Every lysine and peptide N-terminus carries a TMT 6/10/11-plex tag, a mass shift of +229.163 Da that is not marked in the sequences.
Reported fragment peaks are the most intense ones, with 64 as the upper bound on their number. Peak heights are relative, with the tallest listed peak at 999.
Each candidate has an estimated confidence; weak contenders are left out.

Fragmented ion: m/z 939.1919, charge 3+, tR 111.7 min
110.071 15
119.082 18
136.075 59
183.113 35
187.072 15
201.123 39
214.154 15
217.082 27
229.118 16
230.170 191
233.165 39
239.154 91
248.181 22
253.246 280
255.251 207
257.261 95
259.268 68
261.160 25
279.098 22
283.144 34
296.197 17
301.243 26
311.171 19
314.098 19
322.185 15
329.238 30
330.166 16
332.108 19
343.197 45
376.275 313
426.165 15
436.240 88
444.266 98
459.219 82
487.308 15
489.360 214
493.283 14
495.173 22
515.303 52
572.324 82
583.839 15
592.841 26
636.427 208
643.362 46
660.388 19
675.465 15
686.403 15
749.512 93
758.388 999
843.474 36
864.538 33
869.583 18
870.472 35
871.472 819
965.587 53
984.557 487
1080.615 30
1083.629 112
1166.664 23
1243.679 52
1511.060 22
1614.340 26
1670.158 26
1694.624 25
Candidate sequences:
1. VDAGADLIVTQLFYDTDIFLK	99%
Chemical formula: C126[13C]8H209N25[15N]2O38
Matched intensity: 77%
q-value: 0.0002
Source protein: Methylenetetrahydrofolate reductase (KIW84_063214, A0A9D5A4J3)
Protein positions: 184-204
Stretches of unproven order: T10-F13
Assignments:
136.075: immonium Y
183.113: internal-VT-H2O
187.072: internal-DA
201.123: internal-VT
217.082: internal-DT
229.118: internal-DL
230.170: whole tag
233.165: internal-LF-CO
261.160: internal-LF
279.098: internal-YD
301.243: a_1
314.098: internal-DTD-H2O
329.238: b_1
330.166: internal-TDI
332.108: internal-DTD
343.197: internal-TQL
376.275: y_1
426.165: internal-FYD
444.266: b_2
487.308: a_3
489.360: y_2
495.173: internal-YDTD
515.303: b_3
572.324: b_4
636.427: y_3
643.362: b_5
749.512: y_4
758.388: b_6
843.474: a_7
864.538: y_5
871.472: b_7
965.587: y_6
984.557: b_8
1080.615: y_7
1083.629: b_9
1166.664: b_10-H2O
1243.679: y_8

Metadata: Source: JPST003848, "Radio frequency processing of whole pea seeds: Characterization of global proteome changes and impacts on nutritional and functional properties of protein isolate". The sample was taken from Lathyrus oleraceus subsp. oleraceus. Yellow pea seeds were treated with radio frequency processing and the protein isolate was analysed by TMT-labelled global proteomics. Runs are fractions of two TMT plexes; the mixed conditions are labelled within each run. Experimental condition: material: seed protein isolate. The protease here was trypsin. Recorded on Q Exactive.